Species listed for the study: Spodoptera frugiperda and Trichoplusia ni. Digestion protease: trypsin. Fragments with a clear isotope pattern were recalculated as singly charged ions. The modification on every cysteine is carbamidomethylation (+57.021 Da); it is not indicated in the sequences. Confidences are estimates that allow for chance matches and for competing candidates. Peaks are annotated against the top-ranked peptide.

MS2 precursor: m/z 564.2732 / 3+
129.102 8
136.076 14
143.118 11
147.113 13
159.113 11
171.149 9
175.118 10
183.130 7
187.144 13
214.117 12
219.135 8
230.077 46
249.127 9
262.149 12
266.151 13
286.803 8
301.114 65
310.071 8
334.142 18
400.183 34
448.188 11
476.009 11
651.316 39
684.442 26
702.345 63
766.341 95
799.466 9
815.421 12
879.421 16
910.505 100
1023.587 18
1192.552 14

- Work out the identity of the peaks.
  y1 +R 175.12 | y2 +S 262.15 | y5 +M[Oxidation]EI 651.32 | y6 +D 766.34 | y7 +I 879.42 | y12 1192.55 | b2 +ND 230.08 | b3 +A 301.11 | b4 +V 400.18 | y6-64 702.35 | y7-64 815.42

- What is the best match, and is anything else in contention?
  NDAVVAGGGAIDM[Oxidation]EISR
How sure: 0.99

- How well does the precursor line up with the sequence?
  The theoretical m/z is 564.2737, which gives an error of -0.8 ppm.

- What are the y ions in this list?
  y1, y2, y5, y6, y7 and y12.

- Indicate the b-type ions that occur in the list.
  b2, b3 and b4.

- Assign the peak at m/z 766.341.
  m/z 766.341 = y6; the last 6 residues (DMEISR), charge 1+.